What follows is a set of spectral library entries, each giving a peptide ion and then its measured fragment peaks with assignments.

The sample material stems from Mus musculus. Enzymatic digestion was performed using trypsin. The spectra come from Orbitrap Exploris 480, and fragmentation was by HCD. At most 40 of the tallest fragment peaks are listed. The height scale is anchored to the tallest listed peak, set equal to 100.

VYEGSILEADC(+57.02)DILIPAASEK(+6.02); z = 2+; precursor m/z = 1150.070
-----
> 110.072|7
> 120.081|6
> 129.103|7
> 136.076|9 "immonium Y"
> 138.056|4
> 235.145|7 "a2+"
> 240.135|6 "internal-PAA"
> 263.140|5 "b2+"
> 282.179|3 "y2+"
> 327.167|3 "internal-PAAS"
> 350.136|5 "internal-YEG"
> 369.208|6 "y3+"
> 419.157|3
> 438.200|3
> 440.246|4 "y4+"
> 456.208|5 "internal-PAASE"
> 482.262|3
> 518.227|6 "b5-H2O+"
> 532.250|3
> 590.329|4 "y6-H2O+"
> 602.314|4
> 603.321|7 "y11-NH3++"
> 604.316|5
> 607.335|5
> 608.335|100 "y6+"
> 617.260|3
> 631.308|6 "b6-H2O+"
> 704.257|3
> 721.423|13 "y7+"
> 817.342|6
> 834.512|6 "y8+"
> 891.447|4 "b8+"
> 930.428|5
> 931.445|3
> 1097.545|4
> 1337.668|5 "y12+"
> 1408.721|7 "y13+"
> 1409.696|6
> 1537.751|5 "y14+"
> 1650.830|6 "y15+"
-----
Reliability: strong, 90%

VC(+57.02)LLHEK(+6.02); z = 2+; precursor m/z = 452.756
-----
> 110.072|76 "immonium H"
> 117.102|49
> 120.081|24
> 122.082|9
> 126.091|16
> 129.102|62
> 135.123|20 "y1-H2O+"
> 136.076|10
> 136.106|13 "y1-NH3+"
> 143.118|18
> 153.133|16 "y1+"
> 175.119|21
> 186.123|11
> 189.087|16
> 204.134|11
> 217.082|14
> 232.111|15 "a2+"
> 235.119|20
> 243.080|15
> 246.128|10
> 260.106|36 "b2+"
> 264.165|12 "y2-H2O+"
> 267.110|26 "internal-HE"
> 282.179|17 "y2+"
> 341.194|13
> 364.236|20 "internal-LLH"
> 369.123|12
> 403.221|23 "y6++"
> 419.234|55 "y3+"
> 476.257|16
> 478.243|13
> 493.278|10 "internal-LLHE"
> 524.263|16 "internal-C(+57.02)LLH"
> 532.320|42 "y4+"
> 575.322|17
> 645.405|76 "y5+"
> 653.306|15
> 688.413|18
> 749.368|19
> 805.434|100 "y6+"
-----
Reliability: very strong, 99%

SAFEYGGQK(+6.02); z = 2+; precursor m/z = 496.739
-----
> 110.071|11
> 120.081|100 "immonium F"
> 123.081|5
> 126.092|16
> 129.102|9
> 130.087|6
> 131.082|70 "a2+"
> 131.109|6
> 135.123|16 "y1-H2O+"
> 136.076|17 "immonium Y"
> 147.114|4
> 153.134|8 "y1+"
> 159.077|29 "b2+"
> 170.083|5
> 175.121|10
> 189.124|4
> 191.119|5
> 235.145|5
> 243.109|4 "internal-GGQ"
> 249.124|19 "internal-FE-CO"
> 261.124|4
> 264.166|5 "y2-NH3+"
> 277.118|16 "internal-FE"
> 278.182|4
> 304.165|5
> 338.215|9 "y3+"
> 395.235|26 "y4+"
> 406.173|6 "internal-YGGQ"
> 413.251|6
> 433.205|5
> 522.303|6
> 558.298|62 "y5+"
> 643.311|4
> 665.333|7
> 669.330|14 "y6-H2O+"
> 687.341|36 "y6+"
> 689.354|4
> 728.357|5
> 793.390|6
> 834.412|38 "y7+"
-----
Reliability: strong, 90%